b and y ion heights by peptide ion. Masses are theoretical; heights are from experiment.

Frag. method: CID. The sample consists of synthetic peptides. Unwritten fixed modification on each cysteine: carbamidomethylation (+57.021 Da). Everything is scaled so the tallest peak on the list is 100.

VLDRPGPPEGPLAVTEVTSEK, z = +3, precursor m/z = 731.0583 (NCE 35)
328.187 3 (b3)
363.187 11 (y3)
368.211 1 (b7++)
416.737 1 (b8++)
446.735 2 (y8++)
464.235 13 (y4)
481.259 3 (b9++)
482.253 2 (y9++)
484.288 15 (b4)
509.769 8 (b10++)
538.795 1 (y10++)
558.296 6 (b11++)
563.304 11 (y5)
587.322 19 (y11++)
614.838 33 (b12++)
615.832 21 (y12++)
638.362 6 (b6)
650.356 100 (b13++)
692.346 25 (y6)
699.891 62 (b14++)
750.414 17 (b15++)
777.406 8 (y15++)
793.394 67 (y7)
805.917 8 (y16++)
814.936 12 (b16++)
854.444 28 (y17++)
864.470 16 (b17++)
892.462 68 (y8)
914.994 21 (b18++)
932.494 12 (y18++)
958.510 2 (b19++)
961.510 17 (b9)
963.499 38 (y9)
990.008 68 (y19++)
1018.532 20 (b10)
1023.031 3 (b20++)
1046.550 8 (y20++)
1076.583 4 (y10)
1173.636 6 (y11)
1228.668 2 (b12)
1230.658 6 (y12)
1299.706 2 (b13)
1456.753 1 (y14)

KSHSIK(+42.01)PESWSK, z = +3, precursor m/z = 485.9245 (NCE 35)
210.616 2 (y3++)
216.134 1 (b2)
254.132 3 (y4++)
277.158 3 (b5++)
353.193 44 (b3)
362.211 80 (b6++)
367.179 44 (y6++)
410.737 3 (b7++)
420.224 2 (y3)
440.225 2 (b4)
452.232 22 (y7++)
475.259 8 (b8++)
507.256 9 (y4)
508.774 4 (y8++)
518.775 4 (b9++)
552.290 5 (y9++)
553.309 16 (b5)
611.814 2 (b10++)
620.820 2 (y10++)
636.299 4 (y5)
655.330 6 (b11++)
664.336 11 (y11++)
723.415 13 (b6)
733.352 100 (y6)
903.457 6 (y7)

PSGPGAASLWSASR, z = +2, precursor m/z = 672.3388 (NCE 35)
242.114 5 (b3)
262.151 4 (y2)
333.188 9 (y3)
396.188 3 (b5)
420.220 30 (y4)
439.230 6 (y8++)
467.225 22 (b6)
503.259 2 (y10++)
538.262 22 (b7)
551.786 43 (y11++)
580.296 56 (y12++)
606.299 45 (y5)
623.812 12 (y13++)
625.294 8 (b8)
719.383 21 (y6)
738.378 8 (b9)
806.416 76 (y7)
877.453 100 (y8)
924.457 10 (b10)
948.490 19 (y9)
1005.511 11 (y10)
1011.489 2 (b11)
1082.526 3 (b12)
1102.564 31 (y11)
1159.585 21 (y12)
1169.559 3 (b13)
1246.617 10 (y13)

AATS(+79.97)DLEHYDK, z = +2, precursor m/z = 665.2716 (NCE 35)
244.129 6 (b3)
262.140 9 (y2)
346.156 2 (y5++)
402.698 2 (y6++)
411.128 2 (b4)
425.203 31 (y3)
453.174 2 (b8++)
460.211 3 (y7++)
526.154 9 (b5)
534.705 3 (b9++)
543.711 5 (y8++)
562.262 38 (y4)
592.219 2 (b10++)
594.234 100 (y9++)
629.753 12 (y10++)
639.239 4 (b6)
691.305 14 (y5)
768.281 5 (b7)
804.389 18 (y6)
905.340 10 (b8)
919.416 14 (y7)
1068.403 11 (b9)
1086.414 6 (y8)
1183.430 13 (b10)
1187.462 2 (y9)

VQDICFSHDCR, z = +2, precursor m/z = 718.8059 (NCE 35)
228.134 6 (b2)
335.150 91 (y2)
343.161 32 (b3)
411.172 6 (y6++)
450.177 17 (y3)
456.245 15 (b4)
491.187 11 (y7++)
494.221 4 (b8++)
547.729 30 (y8++)
551.735 4 (b9++)
587.235 40 (y4)
605.242 55 (y9++)
616.276 6 (b5)
669.272 17 (y10++)
674.267 68 (y5)
763.344 4 (b6)
821.336 42 (y6)
850.376 4 (b7)
981.367 74 (y7)
987.435 11 (b8)
1094.451 28 (y8)
1102.462 100 (b9)
1209.478 57 (y9)
1262.493 8 (b10)

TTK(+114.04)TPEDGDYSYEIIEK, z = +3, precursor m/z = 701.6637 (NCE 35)
203.103 2 (b2)
251.665 2 (y4++)
276.155 9 (y2)
322.174 1 (b5++)
386.695 3 (b6++)
389.239 9 (y3)
397.718 4 (y6++)
441.234 4 (y7++)
444.209 5 (b7++)
445.241 14 (b3)
472.720 2 (b8++)
502.324 21 (y4)
522.766 13 (y8++)
530.233 14 (b9++)
546.288 19 (b4)
580.280 7 (y9++)
611.765 26 (b10++)
631.366 28 (y5)
643.341 6 (b5)
655.281 18 (b11++)
666.304 14 (y11++)
736.812 7 (b12++)
772.384 12 (b6)
779.351 23 (y13++)
794.429 40 (y6)
801.334 11 (b13++)
829.875 29 (y14++)
857.876 9 (b14++)
881.461 61 (y7)
887.411 8 (b7)
914.418 15 (b15++)
944.432 4 (b8)
950.944 100 (y15++)
978.939 3 (b16++)
1001.468 5 (y16++)
1044.525 18 (y8)
1059.459 10 (b9)
1159.552 6 (y9)
1216.573 4 (y10)
1331.600 1 (y11)

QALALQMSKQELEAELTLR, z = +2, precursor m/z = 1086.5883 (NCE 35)
313.187 3 (b3)
384.224 4 (b4)
389.251 9 (y3)
497.308 5 (b5)
502.335 31 (y4)
537.295 2 (y9++)
601.325 2 (y10++)
614.821 2 (b11++)
625.367 6 (b6)
631.377 17 (y5)
665.372 2 (y11++)
671.363 1 (b12++)
702.414 58 (y6)
708.888 1 (y12++)
735.885 2 (b13++)
756.407 7 (b7)
771.403 4 (b14++)
774.409 6 (y13++)
831.457 38 (y7)
835.925 2 (b15++)
838.438 10 (y14++)
843.439 14 (b8)
894.980 34 (y15++)
930.498 44 (y16++)
942.990 1 (b17++)
944.541 47 (y8)
971.534 11 (b9)
987.040 46 (y17++)
999.532 2 (b18++)
1022.559 13 (y18++)
1073.584 29 (y9)
1099.593 2 (b10)
1201.642 91 (y10)
1228.635 9 (b11)
1329.737 43 (y11)
1341.719 6 (b12)
1416.769 100 (y12)
1470.762 9 (b13)
1541.799 4 (b14)
1547.810 73 (y13)
1670.842 7 (b15)
1675.868 35 (y14)
1783.926 3 (b16)
1788.952 12 (y15)
1859.990 5 (y16)
1884.974 1 (b17)
1973.074 1 (y17)
1998.058 3 (b18)